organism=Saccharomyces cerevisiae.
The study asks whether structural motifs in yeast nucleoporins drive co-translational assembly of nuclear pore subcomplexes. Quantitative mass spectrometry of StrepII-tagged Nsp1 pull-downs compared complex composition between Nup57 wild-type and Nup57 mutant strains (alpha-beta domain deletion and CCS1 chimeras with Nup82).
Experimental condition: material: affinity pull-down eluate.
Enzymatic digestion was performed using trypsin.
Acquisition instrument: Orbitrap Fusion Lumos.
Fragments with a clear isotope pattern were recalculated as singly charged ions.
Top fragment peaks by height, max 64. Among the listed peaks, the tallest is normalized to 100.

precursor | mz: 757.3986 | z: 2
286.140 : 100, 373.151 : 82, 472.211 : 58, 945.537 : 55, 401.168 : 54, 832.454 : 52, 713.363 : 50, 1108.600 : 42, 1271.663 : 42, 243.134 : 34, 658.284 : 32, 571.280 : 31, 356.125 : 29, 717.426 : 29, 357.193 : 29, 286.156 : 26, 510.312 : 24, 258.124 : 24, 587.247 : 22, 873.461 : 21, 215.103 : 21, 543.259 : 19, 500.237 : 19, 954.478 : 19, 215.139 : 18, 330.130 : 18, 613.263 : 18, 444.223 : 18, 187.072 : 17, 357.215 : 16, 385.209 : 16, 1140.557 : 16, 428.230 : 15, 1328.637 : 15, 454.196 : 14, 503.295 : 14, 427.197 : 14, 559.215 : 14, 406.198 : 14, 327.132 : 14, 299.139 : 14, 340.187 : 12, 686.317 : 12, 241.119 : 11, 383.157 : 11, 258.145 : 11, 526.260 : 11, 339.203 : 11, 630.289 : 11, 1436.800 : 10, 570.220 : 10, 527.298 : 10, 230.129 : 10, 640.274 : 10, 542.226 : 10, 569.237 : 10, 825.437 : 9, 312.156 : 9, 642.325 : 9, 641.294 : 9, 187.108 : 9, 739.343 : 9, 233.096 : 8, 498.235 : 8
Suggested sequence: LEYYLDTLASAVR
Estimated confidence: 99%
Also possible: none
Modifications: none; Calculated monoisotopic mass: 1512.7824 Da; Mass error: +0.2 ppm; Species: Saccharomyces cerevisiae
Peak annotations: y5+ 503.295, y7+ 717.426, y8+ 832.454, y9+ 945.537, y10+ 1108.600, y11+ 1271.663, b2+ 243.134, b3+ 406.198, a2+ 215.139, int SAV 258.145